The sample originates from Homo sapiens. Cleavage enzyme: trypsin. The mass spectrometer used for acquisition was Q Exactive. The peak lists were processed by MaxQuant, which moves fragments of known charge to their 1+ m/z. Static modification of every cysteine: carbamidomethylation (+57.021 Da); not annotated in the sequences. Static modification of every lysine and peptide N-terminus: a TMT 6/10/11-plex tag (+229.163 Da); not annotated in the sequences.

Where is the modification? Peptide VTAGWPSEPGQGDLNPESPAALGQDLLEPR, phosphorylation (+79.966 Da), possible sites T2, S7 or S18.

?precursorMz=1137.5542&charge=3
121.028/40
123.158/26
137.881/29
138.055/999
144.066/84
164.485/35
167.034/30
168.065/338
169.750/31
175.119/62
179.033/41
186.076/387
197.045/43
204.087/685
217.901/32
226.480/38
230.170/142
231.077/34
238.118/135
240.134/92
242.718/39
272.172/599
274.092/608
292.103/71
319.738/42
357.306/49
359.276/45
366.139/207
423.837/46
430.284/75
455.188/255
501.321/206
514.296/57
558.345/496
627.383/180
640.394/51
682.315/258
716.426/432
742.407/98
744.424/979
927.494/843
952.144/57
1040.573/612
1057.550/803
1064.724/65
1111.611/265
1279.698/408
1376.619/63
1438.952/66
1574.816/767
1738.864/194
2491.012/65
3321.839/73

The residue carrying it is S18: VTAGWPSEPGQGDLNPES[Phospho]PAALGQDLLEPR. The ion evidence from b(8) at 1057.550 and b(15) at 1738.864 matches a modified S18 and not a modification on S7. It is S18, and not T2, that fits b(4) at 558.345, b(5) at 744.424 and b(8) at 1057.550.

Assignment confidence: 0.99
Fragment matches: 175.119 y(1), 230.170 tag ion, 240.134 internal-PAA, 272.172 y(2), 430.284 b(2), 455.188 internal-PGQGD, 501.321 b(3), 514.296 y(4), 558.345 b(4), 627.383 y(5), 716.426 a(5), 742.407 y(6), 744.424 b(5), 927.494 y(8), 1040.573 y(9), 1057.550 b(8), 1111.611 y(10), 1279.698 y(12), 1574.816 y(15)-H3PO4, 1738.864 b(15)